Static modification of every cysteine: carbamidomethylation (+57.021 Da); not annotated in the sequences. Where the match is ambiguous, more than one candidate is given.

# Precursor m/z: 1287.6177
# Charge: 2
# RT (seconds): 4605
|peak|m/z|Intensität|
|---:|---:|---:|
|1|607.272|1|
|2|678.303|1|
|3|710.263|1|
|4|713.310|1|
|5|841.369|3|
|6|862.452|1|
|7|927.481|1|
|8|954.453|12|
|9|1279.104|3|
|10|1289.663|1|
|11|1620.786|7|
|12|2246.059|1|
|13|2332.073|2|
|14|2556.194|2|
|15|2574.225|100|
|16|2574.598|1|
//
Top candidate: IQSDYAYLPDVSVTCSTSDVVVR [90%]
Modified residues: only the fixed ones; Error: -4.3 ppm; Backbone bonds with an ion: 6 of 22; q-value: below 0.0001; Residues the ladder does not order: I1-S3, D4-Y5, P9-C15, S16-R23
Annotated peaks: b_5 (607.272) | b_6 (678.303) | b_7 (841.369) | y_8 (862.452) | b_8 (954.453) | parent-17^2 (1279.104) | y_15 (1620.786) | y_20 (2246.059) | parent (2574.225)

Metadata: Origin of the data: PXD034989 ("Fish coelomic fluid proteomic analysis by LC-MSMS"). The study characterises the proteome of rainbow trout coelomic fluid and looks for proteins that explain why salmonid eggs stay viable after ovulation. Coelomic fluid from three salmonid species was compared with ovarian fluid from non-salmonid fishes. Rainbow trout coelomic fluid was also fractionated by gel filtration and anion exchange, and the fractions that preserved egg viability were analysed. The peptides come from proteins digested with trypsin. These spectra were measured on timsTOF Pro.